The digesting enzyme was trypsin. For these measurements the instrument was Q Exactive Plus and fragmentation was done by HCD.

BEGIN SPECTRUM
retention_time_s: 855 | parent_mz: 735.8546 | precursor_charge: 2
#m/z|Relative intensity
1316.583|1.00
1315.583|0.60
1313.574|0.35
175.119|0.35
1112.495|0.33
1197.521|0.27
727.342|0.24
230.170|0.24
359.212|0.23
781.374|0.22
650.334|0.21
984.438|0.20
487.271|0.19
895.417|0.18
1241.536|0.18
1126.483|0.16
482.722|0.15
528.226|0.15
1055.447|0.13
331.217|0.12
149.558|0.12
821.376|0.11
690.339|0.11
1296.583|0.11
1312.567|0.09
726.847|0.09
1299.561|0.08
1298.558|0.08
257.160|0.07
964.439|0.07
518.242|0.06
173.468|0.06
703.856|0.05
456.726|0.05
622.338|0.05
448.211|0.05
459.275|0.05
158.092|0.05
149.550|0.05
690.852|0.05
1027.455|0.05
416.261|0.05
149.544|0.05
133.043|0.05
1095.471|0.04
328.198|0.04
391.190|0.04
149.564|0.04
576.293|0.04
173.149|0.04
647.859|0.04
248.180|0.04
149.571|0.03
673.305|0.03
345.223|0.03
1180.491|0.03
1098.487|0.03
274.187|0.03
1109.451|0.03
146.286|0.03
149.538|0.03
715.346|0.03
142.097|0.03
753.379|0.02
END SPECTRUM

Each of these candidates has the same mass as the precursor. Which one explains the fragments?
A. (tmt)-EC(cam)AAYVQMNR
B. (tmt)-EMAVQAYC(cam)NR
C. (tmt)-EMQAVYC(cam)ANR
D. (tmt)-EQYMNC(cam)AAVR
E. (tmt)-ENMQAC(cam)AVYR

Answer: D, (tmt)-EQYMNC(cam)AAVR. Count the b and y ions that match: 4 for A, 4 for B, 4 for C, 18 for D and 4 for E.

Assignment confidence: 99%
Fragment annotation: {"y1": 175.12, "y2": 274.19, "y3": 345.22, "y4": 416.26, "y5": 576.29, "y6": 690.34, "y7": 821.38, "y8": 984.44, "y9": 1112.50, "b1": 359.21, "b2": 487.27, "b3": 650.33, "b4": 781.37, "b5": 895.42, "b6": 1055.45, "b7": 1126.48, "b8": 1197.52, "b9": 1296.58, "y1-NH3": 158.09, "y2-NH3": 257.16, "y3-NH3": 328.20, "y6-NH3": 673.31, "y9-NH3": 1095.47, "b7-NH3": 1109.45, "b8-NH3": 1180.49, "a1": 331.22, "a2": 459.28, "a3": 622.34, "a4": 753.38, "a6": 1027.46, "a7": 1098.49, "precursor-H2O++": 726.85, "precursor-NH3++": 727.34, "immonium C(cam)": 133.04, "tag ion": 230.17}